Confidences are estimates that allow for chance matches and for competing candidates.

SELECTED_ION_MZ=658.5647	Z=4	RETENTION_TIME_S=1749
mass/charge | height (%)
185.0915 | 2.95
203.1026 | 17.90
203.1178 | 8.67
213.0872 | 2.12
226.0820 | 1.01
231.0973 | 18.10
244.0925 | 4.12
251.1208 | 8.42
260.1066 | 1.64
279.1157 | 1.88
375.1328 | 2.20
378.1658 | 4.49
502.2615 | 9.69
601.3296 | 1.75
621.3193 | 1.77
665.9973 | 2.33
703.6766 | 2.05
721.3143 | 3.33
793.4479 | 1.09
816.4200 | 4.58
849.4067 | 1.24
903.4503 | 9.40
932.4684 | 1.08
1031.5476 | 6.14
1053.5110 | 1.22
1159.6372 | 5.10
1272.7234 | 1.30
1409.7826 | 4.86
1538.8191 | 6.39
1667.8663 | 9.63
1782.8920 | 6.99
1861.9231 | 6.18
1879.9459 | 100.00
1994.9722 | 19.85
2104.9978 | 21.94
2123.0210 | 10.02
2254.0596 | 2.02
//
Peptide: TEFMQDPDEEHLKKSSQVPRTE (confident, 99%)
Modifications: none; Chemical formula: C111H175N31O41S; Error: +0.6 ppm; Bond coverage: 16 of 21; Organism: Homo sapiens; Observed mass: 2630.230 Da
Ions assigned:
ion	m/z
a2	203.1026
b2-H2O	213.0872
b2	231.0973
internal-QD	244.0925
internal-FM-CO	251.1208
internal-MQ	260.1066
internal-FM	279.1157
internal-MQD	375.1328
b3	378.1658
y4	502.2615
y5	601.3296
internal-PDEEHL	721.3143
y7	816.4200
y8	903.4503
y9	1031.5476
y18-NH3(2+)	1053.5110
y10	1159.6372
y11	1272.7234
y12	1409.7826
y13	1538.8191
y14	1667.8663
y15	1782.8920
y16-H2O	1861.9231
y16	1879.9459
y17	1994.9722
y18-H2O	2104.9978
y18	2123.0210
y19	2254.0596

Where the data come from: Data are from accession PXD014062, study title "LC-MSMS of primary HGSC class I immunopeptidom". In terms of species, the sample is from Homo sapiens. Undigested sample; no protease applied. The instrument used was Q Exactive HF.